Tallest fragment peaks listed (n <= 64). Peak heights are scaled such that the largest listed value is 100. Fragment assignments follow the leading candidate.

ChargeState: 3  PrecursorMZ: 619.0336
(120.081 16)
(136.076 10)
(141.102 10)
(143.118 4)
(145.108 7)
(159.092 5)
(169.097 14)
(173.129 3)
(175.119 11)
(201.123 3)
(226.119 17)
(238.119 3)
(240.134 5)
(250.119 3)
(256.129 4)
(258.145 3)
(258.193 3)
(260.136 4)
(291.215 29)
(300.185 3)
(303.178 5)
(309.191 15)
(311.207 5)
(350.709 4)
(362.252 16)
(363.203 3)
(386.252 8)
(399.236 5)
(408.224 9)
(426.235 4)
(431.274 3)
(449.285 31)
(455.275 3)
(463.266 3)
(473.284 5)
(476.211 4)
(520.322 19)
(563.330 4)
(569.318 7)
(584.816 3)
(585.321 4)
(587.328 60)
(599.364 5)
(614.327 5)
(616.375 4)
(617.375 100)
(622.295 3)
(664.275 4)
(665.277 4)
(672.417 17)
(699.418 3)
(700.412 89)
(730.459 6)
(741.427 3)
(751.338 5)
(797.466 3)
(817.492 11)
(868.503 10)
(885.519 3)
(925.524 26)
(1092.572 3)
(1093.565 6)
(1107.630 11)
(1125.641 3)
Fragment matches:
m/z 291.215: y1
m/z 362.252: y2
m/z 449.285: y3
m/z 520.322: y4
m/z 617.375: y5
m/z 309.191: y5^2+
m/z 730.459: y6
m/z 817.492: y7
m/z 258.193: b1
m/z 386.252: b3
m/z 473.284: b4
m/z 587.328: b5
m/z 700.412: b6
m/z 797.466: b7
m/z 868.503: b8
m/z 925.524: b9
m/z 1125.641: b11
m/z 431.274: y3-18
m/z 599.364: y5-18
m/z 300.185: y5-18^2+
m/z 455.275: b4-18
m/z 569.318: b5-18
m/z 1107.630: b11-18
m/z 672.417: a6
m/z 141.102: internal PA-28
m/z 169.097: internal PA
m/z 173.129: internal IS-28
m/z 201.123: internal IS
m/z 226.119: internal PAG
m/z 238.119: internal PAS-18
m/z 240.134: internal GIS-18
m/z 256.129: internal PAS
m/z 258.145: internal GIS
m/z 426.235: internal PAGIS
m/z 145.108: whole tag
Rank 1: (itraq4)-LGASNLPAGISLPASAK(itraq4) - 99%
Mods: an iTRAQ 4-plex tag on the N-terminus and an iTRAQ 4-plex tag on K17
Formula: C77[13C]6H143N21[15N]2O24
Calculated mass: 1854.0818 Da
Precursor mass error: -1.5 ppm
Explained intensity: 79%
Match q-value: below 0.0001
Taxon: Mus musculus
Observed mass: 1854.079 Da
Residues the ladder does not order: G2-A3

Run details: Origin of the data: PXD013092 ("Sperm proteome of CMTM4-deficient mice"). Sample: Mus musculus. Protease for the digest: trypsin. The spectra were recorded on Q Exactive.